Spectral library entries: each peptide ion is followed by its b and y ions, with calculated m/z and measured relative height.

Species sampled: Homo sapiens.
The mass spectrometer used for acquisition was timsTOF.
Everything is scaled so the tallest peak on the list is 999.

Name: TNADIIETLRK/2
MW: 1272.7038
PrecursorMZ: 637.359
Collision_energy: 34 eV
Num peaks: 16
287.135 194 b3
303.214 137 y2
402.162 607 b4
416.298 175 y3
515.246 140 b5
517.346 43 y4
628.330 53 b6
646.388 375 y5
757.373 154 b7
759.472 999 y6
858.420 481 b8
872.556 207 y7
987.583 153 y8
1058.620 269 y9
1127.605 156 b10
1172.663 130 y10

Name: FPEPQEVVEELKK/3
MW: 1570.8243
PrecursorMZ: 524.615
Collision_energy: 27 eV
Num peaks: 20
323.692 654 y5²⁺
373.226 788 y6²⁺
374.171 299 b3
388.292 258 y3
422.761 602 y7²⁺
487.282 412 y8²⁺
517.334 304 y4
551.311 582 y9²⁺
599.282 330 b5
599.838 546 y10²⁺
646.377 999 y5
664.359 376 y11²⁺
712.885 402 y12²⁺
728.325 417 b6
745.445 602 y6
827.393 242 b7
844.514 309 y7
973.556 293 y8
1055.504 258 b9
1198.668 458 y10

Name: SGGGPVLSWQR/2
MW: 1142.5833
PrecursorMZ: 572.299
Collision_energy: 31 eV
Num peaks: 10
303.178 575 y2
455.225 403 b6
489.257 677 y3
568.309 596 b7
576.289 446 y4
689.373 999 y5
788.441 258 y6
885.494 725 y7
969.479 177 b10
999.537 644 y9

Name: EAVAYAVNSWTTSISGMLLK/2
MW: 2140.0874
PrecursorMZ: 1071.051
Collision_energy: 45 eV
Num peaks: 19
371.193 400 b4
534.256 464 b5
561.343 549 y5
605.293 671 b6
648.375 221 y6
704.361 942 b7
761.459 763 y7
818.404 507 b8
848.491 264 y8
905.436 300 b9
949.539 514 y9
1050.586 549 y10
1091.516 342 b10
1192.563 357 b11
1293.611 671 b12
1323.698 999 y12
1437.741 235 y13
1493.727 214 b14
1607.846 514 y15

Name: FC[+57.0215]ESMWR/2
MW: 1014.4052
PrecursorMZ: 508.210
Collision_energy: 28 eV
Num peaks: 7
308.106 240 b2
361.198 62 y2
437.149 133 b3
492.239 343 y3
579.271 264 y4
708.313 999 y5
868.344 191 y6